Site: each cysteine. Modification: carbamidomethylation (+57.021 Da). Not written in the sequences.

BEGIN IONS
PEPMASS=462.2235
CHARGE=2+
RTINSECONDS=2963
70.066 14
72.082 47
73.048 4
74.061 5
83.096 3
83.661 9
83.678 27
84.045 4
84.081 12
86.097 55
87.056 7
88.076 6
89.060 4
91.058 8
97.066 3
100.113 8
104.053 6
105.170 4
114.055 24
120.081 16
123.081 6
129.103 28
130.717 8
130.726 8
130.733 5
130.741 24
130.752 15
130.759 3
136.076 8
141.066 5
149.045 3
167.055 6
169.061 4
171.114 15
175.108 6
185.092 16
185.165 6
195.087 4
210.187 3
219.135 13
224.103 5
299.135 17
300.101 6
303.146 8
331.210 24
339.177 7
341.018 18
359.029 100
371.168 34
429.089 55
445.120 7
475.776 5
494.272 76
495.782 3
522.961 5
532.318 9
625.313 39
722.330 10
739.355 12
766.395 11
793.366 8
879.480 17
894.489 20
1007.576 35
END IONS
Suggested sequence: (+42.01)-AANMYRVG
Est. probability: 0.99
Mods: acetylation on the N-terminus; Calculated monoisotopic mass: 922.4331 Da; Precursor error: -0.7 ppm; Bond coverage: 6 of 7; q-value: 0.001; Precursor neutral mass: 922.432 Da
Ions assigned: immonium V 72.082 | immonium N 87.056 | immonium M 104.053 | b1 114.055 | immonium Y 136.076 | y2 175.108 | b2 185.092 | b3 299.135 | y3 331.210 | y4 494.272 | y5 625.313 | y6-NH3 722.330 | y6 739.355 | y7-NH3 793.366

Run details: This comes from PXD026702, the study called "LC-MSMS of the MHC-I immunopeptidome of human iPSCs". Source organism: Homo sapiens. Recorded for this sample: strain: Fibro-iPSC; material: cells; treatment: untreated; extract: MHC class I immunoprecipitation (W6/32). No protease digestion was performed before the peptides were measured. The experiment used Q Exactive HF as its mass spectrometer.